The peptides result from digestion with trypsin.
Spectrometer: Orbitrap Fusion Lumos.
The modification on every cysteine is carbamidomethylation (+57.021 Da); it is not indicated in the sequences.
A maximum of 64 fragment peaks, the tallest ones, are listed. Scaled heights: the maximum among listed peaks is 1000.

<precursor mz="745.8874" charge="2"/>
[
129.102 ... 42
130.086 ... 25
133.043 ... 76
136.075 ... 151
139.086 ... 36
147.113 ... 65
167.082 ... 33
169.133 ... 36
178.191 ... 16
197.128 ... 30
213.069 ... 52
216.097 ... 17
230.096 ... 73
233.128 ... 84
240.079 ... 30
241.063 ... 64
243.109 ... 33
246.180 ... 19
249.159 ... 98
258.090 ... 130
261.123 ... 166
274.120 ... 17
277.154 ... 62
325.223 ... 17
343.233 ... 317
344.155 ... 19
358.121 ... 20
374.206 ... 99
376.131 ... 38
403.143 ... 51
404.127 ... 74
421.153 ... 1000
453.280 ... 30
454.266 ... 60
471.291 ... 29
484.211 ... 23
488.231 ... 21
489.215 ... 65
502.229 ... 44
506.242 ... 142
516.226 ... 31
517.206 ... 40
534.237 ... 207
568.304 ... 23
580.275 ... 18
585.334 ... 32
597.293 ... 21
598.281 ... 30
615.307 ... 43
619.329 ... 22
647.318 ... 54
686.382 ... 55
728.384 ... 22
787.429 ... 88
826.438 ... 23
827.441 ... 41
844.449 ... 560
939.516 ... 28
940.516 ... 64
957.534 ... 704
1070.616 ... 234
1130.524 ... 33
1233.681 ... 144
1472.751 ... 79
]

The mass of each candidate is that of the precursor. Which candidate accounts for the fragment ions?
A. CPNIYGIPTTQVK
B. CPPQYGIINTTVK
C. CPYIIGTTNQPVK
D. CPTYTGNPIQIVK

C, peptide CPYIIGTTNQPVK. Number of matched b and y ions: 4 for A, 4 for B, 15 for C and 4 for D.

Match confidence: 99%
Peak assignments:
129.102	y_1-H2O
130.086	y_1-NH3
133.043	a_1
136.075	imm(Y)
147.113	y_1
169.133	internal PV-CO
197.128	internal PV
216.097	internal TN
230.096	a_2
233.128	internal PY-CO
240.079	b_2-H2O
243.109	internal NQ
246.180	y_2
249.159	internal YI-CO
258.090	b_2
261.123	internal PY
277.154	internal YI
325.223	y_3-H2O
343.233	y_3
344.155	internal TNQ
374.206	internal PYI
403.143	b_3-H2O
421.153	b_3
453.280	y_4-H2O
454.266	y_4-NH3
471.291	y_4
506.242	a_4
516.226	b_4-H2O
534.237	b_4
568.304	y_5-NH3
585.334	y_5
619.329	a_5
647.318	b_5
686.382	y_6
787.429	y_7
826.438	y_8-H2O
844.449	y_8
939.516	y_9-H2O
940.516	y_9-NH3
957.534	y_9
1070.616	y_10
1130.524	b_10-H2O
1233.681	y_11